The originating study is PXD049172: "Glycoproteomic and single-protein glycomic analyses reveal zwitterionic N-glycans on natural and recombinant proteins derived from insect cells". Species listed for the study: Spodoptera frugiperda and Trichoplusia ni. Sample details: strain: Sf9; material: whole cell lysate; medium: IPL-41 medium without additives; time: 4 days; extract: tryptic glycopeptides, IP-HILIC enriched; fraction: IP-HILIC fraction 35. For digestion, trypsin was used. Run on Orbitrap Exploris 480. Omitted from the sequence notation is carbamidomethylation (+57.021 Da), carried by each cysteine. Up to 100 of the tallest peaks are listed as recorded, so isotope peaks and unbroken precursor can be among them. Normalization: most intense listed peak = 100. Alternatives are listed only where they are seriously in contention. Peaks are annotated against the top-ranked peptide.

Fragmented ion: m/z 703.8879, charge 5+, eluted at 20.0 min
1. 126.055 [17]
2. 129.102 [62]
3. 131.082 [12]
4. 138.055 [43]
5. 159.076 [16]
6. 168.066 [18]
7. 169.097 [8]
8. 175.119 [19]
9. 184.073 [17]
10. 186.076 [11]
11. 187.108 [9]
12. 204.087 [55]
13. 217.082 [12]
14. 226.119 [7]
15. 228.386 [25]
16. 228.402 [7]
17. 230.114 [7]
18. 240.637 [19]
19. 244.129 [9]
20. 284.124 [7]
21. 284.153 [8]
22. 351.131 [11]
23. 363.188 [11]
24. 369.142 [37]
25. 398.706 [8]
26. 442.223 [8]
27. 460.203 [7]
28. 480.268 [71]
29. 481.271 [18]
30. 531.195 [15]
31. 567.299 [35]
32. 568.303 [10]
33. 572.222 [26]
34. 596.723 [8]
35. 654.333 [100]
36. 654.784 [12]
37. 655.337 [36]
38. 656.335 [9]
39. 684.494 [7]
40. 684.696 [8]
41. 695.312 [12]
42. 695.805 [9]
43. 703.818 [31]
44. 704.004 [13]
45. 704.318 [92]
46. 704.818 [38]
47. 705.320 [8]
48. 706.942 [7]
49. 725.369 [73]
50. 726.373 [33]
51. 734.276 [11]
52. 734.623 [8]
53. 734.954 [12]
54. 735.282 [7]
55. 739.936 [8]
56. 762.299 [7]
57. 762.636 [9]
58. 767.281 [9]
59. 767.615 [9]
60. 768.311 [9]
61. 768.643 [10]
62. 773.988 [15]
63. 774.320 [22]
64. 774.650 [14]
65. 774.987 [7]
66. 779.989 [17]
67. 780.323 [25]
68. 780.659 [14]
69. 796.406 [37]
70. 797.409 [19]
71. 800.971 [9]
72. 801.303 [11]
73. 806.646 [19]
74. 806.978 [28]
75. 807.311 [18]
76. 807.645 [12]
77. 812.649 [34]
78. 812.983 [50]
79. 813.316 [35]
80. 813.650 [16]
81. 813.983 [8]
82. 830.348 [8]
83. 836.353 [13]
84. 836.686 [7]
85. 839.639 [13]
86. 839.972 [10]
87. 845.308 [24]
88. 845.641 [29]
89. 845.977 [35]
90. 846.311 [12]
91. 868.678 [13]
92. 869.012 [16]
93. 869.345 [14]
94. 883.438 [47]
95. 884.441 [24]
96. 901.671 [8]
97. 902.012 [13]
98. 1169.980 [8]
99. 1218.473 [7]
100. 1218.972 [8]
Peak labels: y6 at 654.333, y7 at 725.369, y4 at 480.268, y9 at 883.438, y8 at 796.406, y6 13C at 655.337, y5 at 567.299, b23+++ 13C2 at 845.977, y7 13C at 726.373, b23+++ 13C at 845.641, y9 13C at 884.441, b23+++ at 845.308, y8 13C at 797.409, y1 at 175.119, y4++ at 240.637, y4 13C at 481.271, b23+++ 13C3 at 846.311, y7++ at 363.188, y5 13C at 568.303, b2 at 244.129, y6 13C2 at 656.335, y9++ at 442.223, y5++ at 284.153, b23-H3PO4++ 13C at 1218.972, y8++ at 398.706, b4 at 460.203, internal SAA at 230.114, b2-H2O at 226.119, b23-H3PO4++ at 1218.473
Call: KDTDGSRPS[+79.9663]SALS[+79.9663]SRS[+79.9663]DDGGTTDVSAASSPAHR
Match confidence: 25%
Alternative assignments: KDTDGSRPS[+79.9663]SALS[+79.9663]S[+79.9663]RSDDGGTTDVSAASSPAHR (20%); KDTDGSRPS[+79.9663]SALSSRS[+79.9663]DDGGT[+79.9663]TDVSAASSPAHR (5%); KDTDGS[+79.9663]RPS[+79.9663]SALS[+79.9663]SRSDDGGTTDVSAASSPAHR (5%)
Measured neutral mass: 3514.403 Da